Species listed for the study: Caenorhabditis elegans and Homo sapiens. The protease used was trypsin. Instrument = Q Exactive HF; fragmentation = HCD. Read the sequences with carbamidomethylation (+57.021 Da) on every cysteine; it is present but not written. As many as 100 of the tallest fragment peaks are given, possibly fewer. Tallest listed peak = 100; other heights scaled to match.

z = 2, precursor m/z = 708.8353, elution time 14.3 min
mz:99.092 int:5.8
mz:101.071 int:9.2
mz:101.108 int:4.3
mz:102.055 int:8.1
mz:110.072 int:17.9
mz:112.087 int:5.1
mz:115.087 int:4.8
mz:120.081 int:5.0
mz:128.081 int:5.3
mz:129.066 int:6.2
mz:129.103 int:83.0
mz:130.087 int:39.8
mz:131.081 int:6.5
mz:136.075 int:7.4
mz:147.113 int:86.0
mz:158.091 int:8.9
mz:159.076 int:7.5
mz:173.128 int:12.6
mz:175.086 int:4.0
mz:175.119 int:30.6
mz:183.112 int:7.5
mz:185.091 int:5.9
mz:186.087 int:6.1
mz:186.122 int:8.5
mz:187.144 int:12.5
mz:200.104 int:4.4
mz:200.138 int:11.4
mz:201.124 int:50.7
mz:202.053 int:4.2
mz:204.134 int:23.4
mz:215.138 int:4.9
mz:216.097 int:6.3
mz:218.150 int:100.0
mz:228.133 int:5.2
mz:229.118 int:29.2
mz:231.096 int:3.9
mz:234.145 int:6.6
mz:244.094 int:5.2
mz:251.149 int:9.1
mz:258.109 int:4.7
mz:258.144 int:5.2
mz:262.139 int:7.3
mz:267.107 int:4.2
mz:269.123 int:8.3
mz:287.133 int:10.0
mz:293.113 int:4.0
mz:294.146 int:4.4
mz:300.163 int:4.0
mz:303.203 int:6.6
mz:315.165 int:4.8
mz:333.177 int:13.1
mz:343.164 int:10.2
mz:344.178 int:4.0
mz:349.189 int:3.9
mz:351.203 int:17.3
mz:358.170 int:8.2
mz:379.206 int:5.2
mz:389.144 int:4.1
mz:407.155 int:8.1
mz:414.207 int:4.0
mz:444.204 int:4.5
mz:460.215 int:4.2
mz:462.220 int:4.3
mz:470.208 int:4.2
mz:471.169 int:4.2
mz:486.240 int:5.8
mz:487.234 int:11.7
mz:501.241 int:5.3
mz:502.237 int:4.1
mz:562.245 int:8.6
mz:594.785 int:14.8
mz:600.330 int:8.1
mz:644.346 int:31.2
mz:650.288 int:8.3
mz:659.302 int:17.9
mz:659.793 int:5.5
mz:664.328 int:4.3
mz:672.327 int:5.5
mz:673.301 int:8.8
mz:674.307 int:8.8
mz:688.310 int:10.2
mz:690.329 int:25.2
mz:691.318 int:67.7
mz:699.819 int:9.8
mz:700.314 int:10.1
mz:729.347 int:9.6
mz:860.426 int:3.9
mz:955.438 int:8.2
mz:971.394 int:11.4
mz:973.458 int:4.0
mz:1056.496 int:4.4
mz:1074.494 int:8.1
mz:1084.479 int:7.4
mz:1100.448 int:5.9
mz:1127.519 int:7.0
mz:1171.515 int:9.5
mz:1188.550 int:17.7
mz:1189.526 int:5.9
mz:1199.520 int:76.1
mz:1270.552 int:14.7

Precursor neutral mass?
1415.656 Da, from (m/z − 1.00728) × 2.

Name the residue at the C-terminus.
Lysine (K).

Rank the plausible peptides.
VENTERPEEDAK
Match confidence: almost certain, 99%

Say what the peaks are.
- imm K, 101.11
- imm E, 102.06
- imm R-17, 112.09
- y1-18, 129.10
- y1-17, 130.09
- y1, 147.11
- y2-18, 200.14
- a2, 201.12
- int(NT), 216.10
- y2, 218.15
- b2, 229.12
- int(TE), 231.10
- int(EN), 244.09
- a3, 315.17
- y3, 333.18
- b3, 343.16
- b4, 444.20
- y4, 462.22
- int(PEED), 471.17
- y8(2+), 487.23
- int(NTER), 501.24
- y10(2+), 594.79
- y11-18(2+), 650.29
- y11(2+), 659.30
- y6, 688.31
- parent-18(2+), 699.82
- parent-17(2+), 700.31
- b6, 729.35
- b8, 955.44
- y8, 973.46
- y9-18, 1056.50
- y9, 1074.49
- b9, 1084.48
- y10-17, 1171.52
- y10, 1188.55
- b10, 1199.52
- b11, 1270.55

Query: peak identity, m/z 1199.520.
m/z: 1199.520 | Ion: b10 | Description: the first 10 residues (VENTERPEED), charge 1+

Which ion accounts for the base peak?
The signal at m/z 218.150 is annotated y2: the last 2 residues (AK), charge 1+.

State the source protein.
ATP-dependent RNA helicase (CELE_F55F8.2, P91340, Caenorhabditis elegans), residues 58 to 69.

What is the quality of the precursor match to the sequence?
The m/z should be 708.8337 in theory, so the error is +2.3 ppm.